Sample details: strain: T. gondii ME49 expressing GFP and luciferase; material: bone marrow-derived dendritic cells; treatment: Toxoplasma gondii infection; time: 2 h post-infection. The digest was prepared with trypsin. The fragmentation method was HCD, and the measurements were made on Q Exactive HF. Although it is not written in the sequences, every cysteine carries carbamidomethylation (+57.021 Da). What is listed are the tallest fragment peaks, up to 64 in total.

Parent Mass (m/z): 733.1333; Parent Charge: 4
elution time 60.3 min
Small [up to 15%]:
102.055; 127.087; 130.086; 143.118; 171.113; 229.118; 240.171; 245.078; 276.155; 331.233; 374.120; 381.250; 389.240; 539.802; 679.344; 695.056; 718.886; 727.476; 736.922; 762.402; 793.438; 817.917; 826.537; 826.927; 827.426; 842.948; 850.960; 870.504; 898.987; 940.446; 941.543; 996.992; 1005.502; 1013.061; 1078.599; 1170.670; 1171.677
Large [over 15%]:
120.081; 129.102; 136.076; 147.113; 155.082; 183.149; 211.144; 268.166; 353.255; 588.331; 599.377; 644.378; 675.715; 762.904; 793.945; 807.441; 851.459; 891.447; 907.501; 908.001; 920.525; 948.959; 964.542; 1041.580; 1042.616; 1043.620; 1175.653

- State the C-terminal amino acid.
  Lysine, i.e. K.

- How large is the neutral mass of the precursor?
  Using (m/z − 1.00728) × 4, the mass is 2928.504 Da.

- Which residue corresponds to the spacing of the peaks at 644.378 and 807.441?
  The residue matching the gap of 163.063 is tyrosine (Y), residue mass 163.063.

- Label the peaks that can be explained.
  147.11: y1
331.23: y3
870.50: y8
941.54: y9
1078.60: y10
539.80: y10++
1175.65: y11
588.33: y11++
718.89: y13++
762.40: y14++
826.93: y15++
891.45: y16++
948.96: y17++
1005.50: y18++
644.38: b6
807.44: b7
920.53: b8
129.10: y1-H2O
130.09: y1-NH3
817.92: y15-H2O++
940.45: y17-NH3++
996.99: y18-NH3++
374.12: internal-DEE
679.34: internal-PTGLFY
102.06: imm(E)
120.08: imm(F)
136.08: imm(Y)
762.90: y14++ iso1
827.43: y15++ iso1

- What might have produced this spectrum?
    KPTGLFYLLDEESNFPHATSHTLLAK, probability 99%
Probable co-eluting peptide: IGPILDNSTLQSEVKPILEK/3 at m/z 732.08, with b2 171.11, b3 268.17, y2 276.16, b4 381.25, y3 389.24, y5 599.38, y6 727.48, y7 826.54, y9 1042.62, y10 1170.67